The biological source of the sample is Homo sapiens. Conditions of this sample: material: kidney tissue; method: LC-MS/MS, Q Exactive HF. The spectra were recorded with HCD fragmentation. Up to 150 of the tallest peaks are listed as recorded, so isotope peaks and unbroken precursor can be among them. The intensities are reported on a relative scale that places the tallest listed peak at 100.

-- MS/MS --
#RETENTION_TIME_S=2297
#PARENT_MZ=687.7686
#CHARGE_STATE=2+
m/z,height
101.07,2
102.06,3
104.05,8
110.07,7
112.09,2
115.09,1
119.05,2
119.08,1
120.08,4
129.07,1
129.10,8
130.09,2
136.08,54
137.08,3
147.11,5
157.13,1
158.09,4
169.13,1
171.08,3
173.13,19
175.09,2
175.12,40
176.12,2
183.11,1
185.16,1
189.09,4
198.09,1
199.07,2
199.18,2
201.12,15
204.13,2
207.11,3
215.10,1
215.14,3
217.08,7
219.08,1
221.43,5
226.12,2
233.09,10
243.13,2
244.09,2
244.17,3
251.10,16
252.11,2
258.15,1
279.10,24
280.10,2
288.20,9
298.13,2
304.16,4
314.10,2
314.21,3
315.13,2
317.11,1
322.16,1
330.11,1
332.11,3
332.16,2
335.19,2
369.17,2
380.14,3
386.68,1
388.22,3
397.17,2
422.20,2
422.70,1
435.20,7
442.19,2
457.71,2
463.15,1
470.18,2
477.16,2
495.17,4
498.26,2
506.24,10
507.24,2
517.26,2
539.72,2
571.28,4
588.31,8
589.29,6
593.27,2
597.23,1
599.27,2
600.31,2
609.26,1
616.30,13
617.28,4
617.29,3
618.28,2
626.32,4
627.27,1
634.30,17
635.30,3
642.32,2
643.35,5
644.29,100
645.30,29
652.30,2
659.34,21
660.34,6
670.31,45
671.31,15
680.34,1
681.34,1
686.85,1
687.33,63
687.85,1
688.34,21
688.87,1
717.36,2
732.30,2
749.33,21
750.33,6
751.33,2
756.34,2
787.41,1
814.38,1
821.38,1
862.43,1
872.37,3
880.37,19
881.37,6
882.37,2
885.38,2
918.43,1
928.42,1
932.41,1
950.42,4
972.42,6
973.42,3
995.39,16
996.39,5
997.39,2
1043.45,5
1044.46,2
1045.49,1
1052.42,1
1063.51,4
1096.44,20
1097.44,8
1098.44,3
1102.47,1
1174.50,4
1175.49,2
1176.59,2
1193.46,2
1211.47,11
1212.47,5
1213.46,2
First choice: YDTDMDQAMER
Estimated probability: 0.99
Calculated mass: 1373.5228 Da
Error: -0.1 ppm
Bonds covered: 10 of 10
Protein: All-trans-retinol 13,14-reductase (RETSAT, Q6NUM9)
Residues: 412-422
Taxon: Homo sapiens
Measured neutral mass: 1373.523 Da
Order not fixed by the main ion series: none
What each peak is: 101.07 = imm Q, 102.06 = imm E, 104.05 = imm M, 112.09 = imm R-NH3, 136.08 = imm Y, 137.08 = imm Y+i, 158.09 = y1-NH3, 175.12 = y1, 176.12 = y1+i, 189.09 = internal-DT-CO, 199.07 = internal-DT-H2O, 217.08 = internal-DT, 244.09 = internal-DQ, 251.10 = a2, 252.11 = a2+i, 279.10 = b2, 280.10 = b2+i, 304.16 = y2, 314.10 = internal-DTD-H2O, 315.13 = internal-DQA, 332.11 = internal-DTD, 380.14 = b3, 435.20 = y3, 463.15 = internal-DTDM, 477.16 = b4-H2O, 495.17 = b4, 506.24 = y4, 507.24 = y4+i, 539.72 = y9-H2O^2, 597.23 = y10-H2O^2, 617.28 = y5-NH3, 618.28 = y5-NH3+i, 634.30 = y5, 635.30 = y5+i, 732.30 = y6-NH3, 749.33 = y6, 750.33 = y6+i, 751.33 = y6+2i, 880.37 = y7, 881.37 = y7+i, 882.37 = y7+2i, 995.39 = y8, 996.39 = y8+i, 997.39 = y8+2i, 1096.44 = y9, 1097.44 = y9+i, 1098.44 = y9+2i, 1193.46 = y10-H2O, 1211.47 = y10, 1212.47 = y10+i, 1213.46 = y10+2i